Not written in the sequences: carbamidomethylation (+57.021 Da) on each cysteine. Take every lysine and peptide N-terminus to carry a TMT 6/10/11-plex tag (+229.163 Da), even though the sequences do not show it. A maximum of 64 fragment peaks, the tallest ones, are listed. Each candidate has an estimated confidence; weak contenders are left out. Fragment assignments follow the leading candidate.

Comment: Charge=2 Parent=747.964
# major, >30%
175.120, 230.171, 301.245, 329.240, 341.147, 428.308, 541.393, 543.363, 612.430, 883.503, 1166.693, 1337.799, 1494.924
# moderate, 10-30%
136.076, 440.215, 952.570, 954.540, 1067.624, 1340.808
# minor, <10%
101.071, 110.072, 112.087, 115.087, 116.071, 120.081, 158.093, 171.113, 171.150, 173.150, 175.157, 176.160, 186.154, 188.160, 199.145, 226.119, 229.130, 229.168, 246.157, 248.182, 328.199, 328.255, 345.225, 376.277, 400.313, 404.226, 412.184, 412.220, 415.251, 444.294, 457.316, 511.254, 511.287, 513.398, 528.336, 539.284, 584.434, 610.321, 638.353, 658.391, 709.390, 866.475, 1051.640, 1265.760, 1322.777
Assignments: 175.120 is y1 +R, 246.157 is y2 +A, 345.225 is y3 +V, 444.294 is y4 +V, 543.363 is y5 +V, 658.391 is y6 +D, 883.503 is y8 +PQ, 954.540 is y9 +A, 1067.624 is y10 +L, 1166.693 is y11 +V, 329.240 is b1 +V, 428.308 is b2 +V, 541.393 is b3 +L, 612.430 is b4 +A, 952.570 is b7 +PQD, 1051.640 is b8 +V, 158.093 is y1-NH3, 229.130 is y2-NH3, 328.199 is y3-NH3, 866.475 is y8-NH3, 301.245 is a1, 400.313 is a2, 513.398 is a3, 584.434 is a4, 1494.924 is precursor, 171.113 is internal VA, 171.150 is internal VV-CO, 199.145 is internal VV, 226.119 is internal PQ, 341.147 is internal PQD, 412.184 is internal APQD, 440.215 is internal PQDV, 539.284 is internal PQDVV, 638.353 is internal PQDVVV, 101.071 is Q immonium, 112.087 is R-NH3 immonium, 230.171 is whole tag
Peptide: VVLAPQDVVVAR 0.99
Mods: only the fixed ones
Formula: C65[13C]4H120N17[15N]O18
Calculated mass: 1493.9133 Da
Explained intensity: 81%
Organism: Homo sapiens
Order taken from the database: P5-Q6

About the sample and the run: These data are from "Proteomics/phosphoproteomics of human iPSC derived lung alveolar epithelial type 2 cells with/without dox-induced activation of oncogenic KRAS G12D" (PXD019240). The sample comes from Homo sapiens. Recorded for this sample: strain: iPSC line with NKX2-1 GFP and SFTPC tdTomato reporters; material: iPSC-derived alveolar epithelial type 2 cells; genotype: doxycycline-inducible KRAS G12D in AAVS1; extract: whole proteome; tmt mix: doxycycline vs vehicle. Digestion was done with trypsin. Instrument: Q Exactive HF-X. Fragments with a clear isotope pattern were recalculated as singly charged ions.